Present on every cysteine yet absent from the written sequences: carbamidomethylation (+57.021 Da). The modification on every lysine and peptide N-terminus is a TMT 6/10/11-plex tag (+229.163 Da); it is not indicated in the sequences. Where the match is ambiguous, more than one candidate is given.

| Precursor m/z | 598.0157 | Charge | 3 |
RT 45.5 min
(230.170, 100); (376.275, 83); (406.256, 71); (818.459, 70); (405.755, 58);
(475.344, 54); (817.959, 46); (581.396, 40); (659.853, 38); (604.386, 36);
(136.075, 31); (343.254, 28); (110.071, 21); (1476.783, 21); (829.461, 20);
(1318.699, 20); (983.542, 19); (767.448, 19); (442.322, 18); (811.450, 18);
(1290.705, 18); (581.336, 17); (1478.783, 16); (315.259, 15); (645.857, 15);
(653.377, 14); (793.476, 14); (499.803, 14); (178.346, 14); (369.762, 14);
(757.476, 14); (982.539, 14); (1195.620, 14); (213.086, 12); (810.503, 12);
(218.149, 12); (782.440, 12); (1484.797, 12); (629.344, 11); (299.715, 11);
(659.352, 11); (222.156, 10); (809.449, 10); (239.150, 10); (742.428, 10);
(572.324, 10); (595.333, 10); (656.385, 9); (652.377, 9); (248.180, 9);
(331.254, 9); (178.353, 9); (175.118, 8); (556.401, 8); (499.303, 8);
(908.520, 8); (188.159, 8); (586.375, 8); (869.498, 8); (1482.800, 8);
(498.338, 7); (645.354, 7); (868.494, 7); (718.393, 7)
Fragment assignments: y1 at 376.275 | y2 at 475.344 | y3 at 604.386 | y4 at 767.448 | y5 at 868.494 | y6 at 982.539 | b1 at 343.254 | b2 at 442.322 | b3++ at 299.715 | b5 at 810.503 | b5++ at 405.755 | b9++ at 659.352 | y3-H2O at 586.375 | b3-NH3 at 581.396 | b5-NH3 at 793.476 | a1 at 315.259 | Y immonium at 136.075 | cleaved tag at 230.170
Ranking:
#1 IVRPDNTYEVK, 0.99
PTMs: only the fixed ones
Precursor error: -2.4 ppm
Matched intensity: 43%
Precursor neutral mass: 1791.025 Da
Peptide ends: one end was not made by the enzyme
Residues the ladder does not order: P4-D5

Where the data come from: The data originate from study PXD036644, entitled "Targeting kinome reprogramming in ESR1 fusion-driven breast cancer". Species in the dataset: Homo sapiens and Mus musculus. Sample conditions: material: patient-derived xenograft tumor; clinical group: ER-positive breast cancer; fraction: 04. Enzyme used for proteolysis: trypsin. Peptides were fragmented with HCD and the spectra were recorded on LTQ Orbitrap.